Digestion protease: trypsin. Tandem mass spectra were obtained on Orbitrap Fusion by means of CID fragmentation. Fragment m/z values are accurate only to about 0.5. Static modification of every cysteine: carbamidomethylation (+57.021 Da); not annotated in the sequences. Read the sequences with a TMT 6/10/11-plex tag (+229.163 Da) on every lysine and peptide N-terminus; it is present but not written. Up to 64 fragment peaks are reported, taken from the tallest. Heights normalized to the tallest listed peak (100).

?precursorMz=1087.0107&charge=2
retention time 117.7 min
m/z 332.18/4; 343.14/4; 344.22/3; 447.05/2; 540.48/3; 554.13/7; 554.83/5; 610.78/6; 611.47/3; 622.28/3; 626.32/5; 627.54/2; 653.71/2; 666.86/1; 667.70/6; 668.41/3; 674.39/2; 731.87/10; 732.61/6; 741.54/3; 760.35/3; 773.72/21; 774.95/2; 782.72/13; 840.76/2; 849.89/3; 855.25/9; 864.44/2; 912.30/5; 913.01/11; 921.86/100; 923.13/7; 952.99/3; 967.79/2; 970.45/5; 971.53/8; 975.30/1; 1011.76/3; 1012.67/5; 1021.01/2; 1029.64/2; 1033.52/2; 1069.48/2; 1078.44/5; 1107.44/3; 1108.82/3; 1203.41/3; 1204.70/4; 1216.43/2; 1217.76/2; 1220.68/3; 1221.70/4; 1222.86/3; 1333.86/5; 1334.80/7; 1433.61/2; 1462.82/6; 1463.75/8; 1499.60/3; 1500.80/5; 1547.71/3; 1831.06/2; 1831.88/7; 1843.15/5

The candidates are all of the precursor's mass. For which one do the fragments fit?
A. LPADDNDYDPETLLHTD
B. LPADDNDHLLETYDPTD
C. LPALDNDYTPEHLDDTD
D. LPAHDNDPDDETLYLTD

LPADDNDHLLETYDPTD, option B. Counting the matched b and y ions gives 8 for A, 22 for B, 6 for C and 6 for D.

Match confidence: 99%
Explained peaks: b14++ at 921.86, b12++ at 782.72, b11++ at 731.87, b6 at 855.25, b11 at 1462.82, b4 at 626.32, b7 at 970.45, b10 at 1333.86, b1 at 343.14, y3 at 332.18, b5 at 741.54, y13 at 1547.71, b9 at 1220.68, b8 at 1107.44, y4 at 447.05